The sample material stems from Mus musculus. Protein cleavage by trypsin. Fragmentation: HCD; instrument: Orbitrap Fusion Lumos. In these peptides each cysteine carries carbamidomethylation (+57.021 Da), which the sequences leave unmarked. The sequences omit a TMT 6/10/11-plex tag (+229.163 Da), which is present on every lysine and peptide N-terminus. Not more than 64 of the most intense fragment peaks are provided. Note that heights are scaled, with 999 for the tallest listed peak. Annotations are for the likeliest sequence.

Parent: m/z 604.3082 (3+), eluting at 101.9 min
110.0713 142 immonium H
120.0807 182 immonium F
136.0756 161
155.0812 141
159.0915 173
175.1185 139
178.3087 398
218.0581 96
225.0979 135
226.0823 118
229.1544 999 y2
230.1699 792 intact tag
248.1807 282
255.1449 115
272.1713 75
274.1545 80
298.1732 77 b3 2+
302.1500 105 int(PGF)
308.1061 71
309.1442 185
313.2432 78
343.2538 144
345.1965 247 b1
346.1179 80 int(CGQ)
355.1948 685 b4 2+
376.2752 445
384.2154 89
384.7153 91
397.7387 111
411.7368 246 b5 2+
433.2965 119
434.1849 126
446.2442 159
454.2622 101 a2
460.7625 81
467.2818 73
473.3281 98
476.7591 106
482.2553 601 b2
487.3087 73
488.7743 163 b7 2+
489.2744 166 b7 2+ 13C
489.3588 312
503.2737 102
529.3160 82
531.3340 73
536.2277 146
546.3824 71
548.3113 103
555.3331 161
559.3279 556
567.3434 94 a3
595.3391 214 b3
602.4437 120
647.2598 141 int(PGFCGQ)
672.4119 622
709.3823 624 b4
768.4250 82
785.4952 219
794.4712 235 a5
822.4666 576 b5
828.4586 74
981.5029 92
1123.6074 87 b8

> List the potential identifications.
DHINLPGFCGQNPL (99%)

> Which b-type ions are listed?
b1, b2, b3, b4, b5, b7 and b8.

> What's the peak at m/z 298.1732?
The annotation at m/z 298.1732 is b3 2+, which stands for the first 3 residues (DHI), charge 2+.